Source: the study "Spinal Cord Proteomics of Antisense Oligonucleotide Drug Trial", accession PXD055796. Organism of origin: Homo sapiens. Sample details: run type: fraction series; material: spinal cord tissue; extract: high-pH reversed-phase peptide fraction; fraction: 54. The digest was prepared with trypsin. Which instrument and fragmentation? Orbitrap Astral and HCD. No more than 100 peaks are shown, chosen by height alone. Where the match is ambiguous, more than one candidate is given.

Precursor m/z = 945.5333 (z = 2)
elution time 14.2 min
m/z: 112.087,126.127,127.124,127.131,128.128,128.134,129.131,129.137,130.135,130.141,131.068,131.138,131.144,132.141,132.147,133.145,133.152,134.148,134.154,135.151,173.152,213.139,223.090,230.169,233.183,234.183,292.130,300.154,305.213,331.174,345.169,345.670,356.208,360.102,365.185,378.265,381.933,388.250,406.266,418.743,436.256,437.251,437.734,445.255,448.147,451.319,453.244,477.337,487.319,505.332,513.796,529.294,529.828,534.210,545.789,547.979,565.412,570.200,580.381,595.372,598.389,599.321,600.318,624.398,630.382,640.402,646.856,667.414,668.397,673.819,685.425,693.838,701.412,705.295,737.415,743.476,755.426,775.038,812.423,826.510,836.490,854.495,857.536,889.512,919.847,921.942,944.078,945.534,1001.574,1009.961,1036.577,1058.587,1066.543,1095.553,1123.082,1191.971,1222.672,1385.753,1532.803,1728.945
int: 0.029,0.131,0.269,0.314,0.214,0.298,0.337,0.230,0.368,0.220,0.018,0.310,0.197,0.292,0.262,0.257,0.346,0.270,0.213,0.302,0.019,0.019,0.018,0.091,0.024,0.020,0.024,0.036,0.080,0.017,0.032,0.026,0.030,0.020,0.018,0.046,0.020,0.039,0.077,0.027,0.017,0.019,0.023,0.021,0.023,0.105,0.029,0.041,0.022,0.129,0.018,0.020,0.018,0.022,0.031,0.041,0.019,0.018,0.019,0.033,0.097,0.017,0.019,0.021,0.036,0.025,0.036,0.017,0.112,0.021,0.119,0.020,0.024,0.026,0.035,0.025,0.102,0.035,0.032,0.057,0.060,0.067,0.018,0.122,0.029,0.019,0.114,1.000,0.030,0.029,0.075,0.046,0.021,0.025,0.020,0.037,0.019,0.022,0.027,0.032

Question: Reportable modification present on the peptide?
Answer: Yes. Modification list: a TMTpro tag on the N-terminus and a TMTpro tag on K11.

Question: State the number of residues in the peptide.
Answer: Residues: 11.

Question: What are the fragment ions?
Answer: 451.319 is y1, 598.389 is y2, 685.425 is y3, 889.512 is y5, 445.255 is y5^2+, 1036.577 is y6, 1222.672 is y8, 1385.753 is y9, 406.266 is b1, 505.332 is b2, 668.397 is b3, 755.426 is b4, 854.495 is b5, 1001.574 is b6, 1058.587 is b7, 580.381 is y2-H2O, 667.414 is y3-H2O, 436.256 is y5-H2O^2+, 487.319 is b2-H2O, 737.415 is b4-H2O, 836.490 is b5-H2O, 378.265 is a1, 477.337 is a2, 640.402 is a3, 945.534 is p^2+, 292.130 is int(GFS), 305.213 is tag ion, 126.127 is tag reporter, 127.124 is tag reporter, 127.131 is tag reporter, 128.128 is tag reporter, 128.134 is tag reporter, 129.131 is tag reporter, 129.137 is tag reporter, 130.135 is tag reporter, 130.141 is tag reporter, 131.138 is tag reporter, 131.144 is tag reporter, 132.141 is tag reporter, 132.147 is tag reporter, 133.145 is tag reporter, 133.152 is tag reporter, 134.148 is tag reporter, 134.154 is tag reporter, 135.151 is tag reporter

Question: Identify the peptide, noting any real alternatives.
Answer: {"(+304.21)-TVYSVFGFSFK(+304.21)": "99%"}

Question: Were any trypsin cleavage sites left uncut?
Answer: No.

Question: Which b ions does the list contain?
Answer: b1, b2, b3, b4, b5, b6 and b7.